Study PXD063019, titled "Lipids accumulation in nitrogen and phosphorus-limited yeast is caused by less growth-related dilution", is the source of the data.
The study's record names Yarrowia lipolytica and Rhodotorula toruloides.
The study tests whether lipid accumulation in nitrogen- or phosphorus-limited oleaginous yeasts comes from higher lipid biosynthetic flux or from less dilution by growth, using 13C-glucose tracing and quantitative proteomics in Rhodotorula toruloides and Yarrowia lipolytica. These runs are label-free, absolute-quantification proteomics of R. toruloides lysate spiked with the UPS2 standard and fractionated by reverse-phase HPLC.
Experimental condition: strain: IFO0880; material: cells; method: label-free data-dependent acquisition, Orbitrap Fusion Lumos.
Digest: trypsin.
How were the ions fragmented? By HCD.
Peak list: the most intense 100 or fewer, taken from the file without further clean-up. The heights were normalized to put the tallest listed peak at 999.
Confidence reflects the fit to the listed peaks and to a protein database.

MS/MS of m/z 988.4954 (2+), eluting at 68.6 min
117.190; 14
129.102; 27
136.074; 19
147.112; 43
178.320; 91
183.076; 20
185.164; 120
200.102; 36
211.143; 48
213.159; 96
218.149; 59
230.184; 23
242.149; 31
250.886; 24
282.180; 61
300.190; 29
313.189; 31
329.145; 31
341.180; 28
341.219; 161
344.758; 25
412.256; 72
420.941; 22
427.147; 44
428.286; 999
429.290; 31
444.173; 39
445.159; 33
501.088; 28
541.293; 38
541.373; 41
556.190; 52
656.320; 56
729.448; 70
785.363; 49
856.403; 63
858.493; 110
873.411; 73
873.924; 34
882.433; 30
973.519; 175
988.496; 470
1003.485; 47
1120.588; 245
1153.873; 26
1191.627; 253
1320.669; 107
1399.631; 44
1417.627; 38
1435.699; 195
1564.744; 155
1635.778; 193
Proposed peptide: VLQAEDEAFDESTIPLAK (near certain)
Modified residues: none | Chemical formula: C87H138N20O32 | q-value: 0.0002 | Neutral mass: 1974.976 Da | Order not fixed by the main ion series: V1-L2, S12-T13, P15-L16
Fragment assignments:
m/z 129.102: y(1)-18
m/z 147.112: y(1)
m/z 185.164: a(2)
m/z 200.102: int QA
m/z 211.143: int IP
m/z 213.159: b(2)
m/z 218.149: y(2)
m/z 242.149: int LQ
m/z 282.180: int PLA
m/z 313.189: int LQA
m/z 329.145: int QAE
m/z 341.219: b(3)
m/z 412.256: b(4)
m/z 428.286: y(4)
m/z 429.290: y(4)+i
m/z 444.173: int QAED
m/z 445.159: int AEDE
m/z 541.293: b(5)
m/z 541.373: y(5)
m/z 656.320: b(6)
m/z 729.448: y(7)
m/z 785.363: b(7)
m/z 856.403: b(8)
m/z 858.493: y(8)
m/z 873.411: y(16)-18^2
m/z 882.433: y(16)^2
m/z 973.519: y(9)
m/z 988.496: p^2
m/z 1003.485: b(9)
m/z 1120.588: y(10)
m/z 1191.627: y(11)
m/z 1320.669: y(12)
m/z 1417.627: b(13)-18
m/z 1435.699: y(13)
m/z 1564.744: y(14)
m/z 1635.778: y(15)